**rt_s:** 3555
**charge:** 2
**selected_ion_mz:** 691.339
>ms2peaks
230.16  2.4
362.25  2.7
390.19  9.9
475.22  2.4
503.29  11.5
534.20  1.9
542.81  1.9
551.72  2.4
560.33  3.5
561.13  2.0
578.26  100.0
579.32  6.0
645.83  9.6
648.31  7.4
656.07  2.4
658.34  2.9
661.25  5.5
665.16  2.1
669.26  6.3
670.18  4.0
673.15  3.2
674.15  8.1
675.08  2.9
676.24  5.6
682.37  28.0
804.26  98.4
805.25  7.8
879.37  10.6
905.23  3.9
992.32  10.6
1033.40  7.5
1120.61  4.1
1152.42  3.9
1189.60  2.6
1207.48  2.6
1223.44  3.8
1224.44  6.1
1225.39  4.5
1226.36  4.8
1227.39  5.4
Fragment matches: 578.26 y5, 879.37 y7, 992.32 y8, 390.19 b1, 503.29 b2, 804.26 b4, 905.23 b5, 1033.40 b6, 1120.61 b7, 1207.48 b8, 560.33 y5-H2O, 676.24 y6-NH3, 1189.60 b8-H2O, 362.25 a1, 475.22 a2, 661.25 a3, 682.37 p-H2O++, 579.32 y5 13C, 805.25 b4 13C
Top hit: [TMT6plex]-C[Carbamidomethyl]LWDTQSSR
Assignment confidence: confident
Molecular formula: C55[13C]4H93N16[15N]O19S | Explained intensity: 79% | Cleavages seen: 7 of 8

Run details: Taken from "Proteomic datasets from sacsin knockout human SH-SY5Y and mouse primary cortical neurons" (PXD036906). Material from Mus musculus was analysed. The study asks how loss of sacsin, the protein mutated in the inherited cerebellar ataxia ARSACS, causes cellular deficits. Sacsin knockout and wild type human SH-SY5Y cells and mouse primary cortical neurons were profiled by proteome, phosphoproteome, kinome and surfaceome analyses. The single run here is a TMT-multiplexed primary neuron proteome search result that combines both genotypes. Protease: trypsin. The spectra were recorded with CID fragmentation. The fragment scans are low resolution (about ±0.5 m/z).